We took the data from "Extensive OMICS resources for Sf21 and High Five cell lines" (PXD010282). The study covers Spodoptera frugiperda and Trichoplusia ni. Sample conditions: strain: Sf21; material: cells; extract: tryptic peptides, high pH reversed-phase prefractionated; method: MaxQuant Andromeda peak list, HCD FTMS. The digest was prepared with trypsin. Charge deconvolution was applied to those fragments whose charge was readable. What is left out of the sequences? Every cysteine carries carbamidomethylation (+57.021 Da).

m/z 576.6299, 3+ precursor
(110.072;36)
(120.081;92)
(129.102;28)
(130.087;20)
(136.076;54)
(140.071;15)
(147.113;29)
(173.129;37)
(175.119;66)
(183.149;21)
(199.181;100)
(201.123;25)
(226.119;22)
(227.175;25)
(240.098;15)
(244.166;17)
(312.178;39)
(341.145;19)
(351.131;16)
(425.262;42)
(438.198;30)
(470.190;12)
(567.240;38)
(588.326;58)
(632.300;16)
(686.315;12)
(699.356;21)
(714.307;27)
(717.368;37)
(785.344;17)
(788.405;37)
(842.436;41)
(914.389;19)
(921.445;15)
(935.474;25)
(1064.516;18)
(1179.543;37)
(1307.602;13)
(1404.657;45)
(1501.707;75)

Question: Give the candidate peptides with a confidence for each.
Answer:
1. IIPPQDEFAEYLHR (confidence 0.99)

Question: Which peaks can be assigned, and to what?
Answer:
y1 175.119
y2 312.178
y3 425.262
y4 588.326
y5 717.368
y6 788.405
y7 935.474
y8 1064.516
y9 1179.543
y10 1307.602
y11 1404.657
y12 1501.707
b2 227.175
y5-H2O 699.356
a2 199.181
PQ internal 226.119
PQD internal 341.145
PPQD internal 438.198
PQDE internal 470.190
PPQDE internal 567.240
PPQDEF internal 714.307
Imm-H 110.072
Imm-F 120.081
Imm-Y 136.076

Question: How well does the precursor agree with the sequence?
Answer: The theoretical m/z is 576.6299, which gives an error of 0.0 ppm.

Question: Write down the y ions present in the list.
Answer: y1, y2, y3, y4, y5, y6, y7, y8, y9, y10, y11 and y12.

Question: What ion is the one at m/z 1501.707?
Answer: m/z 1501.707 corresponds to y12, i.e. the last 12 residues (PPQDEFAEYLHR), charge 1+.